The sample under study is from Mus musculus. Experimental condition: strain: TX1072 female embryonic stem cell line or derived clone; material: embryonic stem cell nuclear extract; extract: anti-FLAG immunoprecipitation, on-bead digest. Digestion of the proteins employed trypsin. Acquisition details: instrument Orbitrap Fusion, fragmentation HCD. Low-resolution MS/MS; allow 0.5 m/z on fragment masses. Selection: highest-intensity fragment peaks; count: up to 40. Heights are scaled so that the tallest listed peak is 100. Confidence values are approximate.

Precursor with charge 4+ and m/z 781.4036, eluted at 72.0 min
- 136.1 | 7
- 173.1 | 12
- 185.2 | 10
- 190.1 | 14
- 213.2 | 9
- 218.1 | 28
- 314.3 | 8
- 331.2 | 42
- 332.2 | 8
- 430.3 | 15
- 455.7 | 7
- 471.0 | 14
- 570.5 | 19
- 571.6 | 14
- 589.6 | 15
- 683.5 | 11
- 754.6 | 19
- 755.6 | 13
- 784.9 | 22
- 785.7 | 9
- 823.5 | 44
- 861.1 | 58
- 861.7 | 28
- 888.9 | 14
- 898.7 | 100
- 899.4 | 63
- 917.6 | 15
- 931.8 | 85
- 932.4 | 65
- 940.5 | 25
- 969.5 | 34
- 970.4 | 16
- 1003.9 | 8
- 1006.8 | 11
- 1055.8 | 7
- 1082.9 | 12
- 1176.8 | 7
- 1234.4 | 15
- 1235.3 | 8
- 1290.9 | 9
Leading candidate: NCIVLIDSTPYRQWYESHYALPLGRK
Confidence in the match: very high, 99%
Modified residues: none
Precursor mass error: +1.5 ppm
Explained intensity: 60%
Bond coverage: 12 of 25
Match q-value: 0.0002
Protein match: Small ribosomal subunit protein eS8 (Rps8, P62242)
Order not fixed by the main ion series: S8-T9, P10-H18, P22-K26
Explained peaks:
| m/z | ion |
|---|---|
| 570.5 | y5 |
| 683.5 | y6 |
| 754.6 | y7 |
| 917.6 | y8 |
| 1082.9 | y17^2+ |
| 1176.8 | y19^2+ |
| 1234.4 | y20^2+ |
| 823.5 | y20^3+ |
| 1290.9 | y21^2+ |
| 861.1 | y21^3+ |
| 898.7 | y22^3+ |
| 931.8 | y23^3+ |
| 969.5 | y24^3+ |
| 1003.9 | y25^3+ |
| 218.1 | b2 |
| 331.2 | b3 |
| 430.3 | b4 |
| 314.3 | b3-NH3 |
| 190.1 | a2 |
| 136.1 | imm. Y |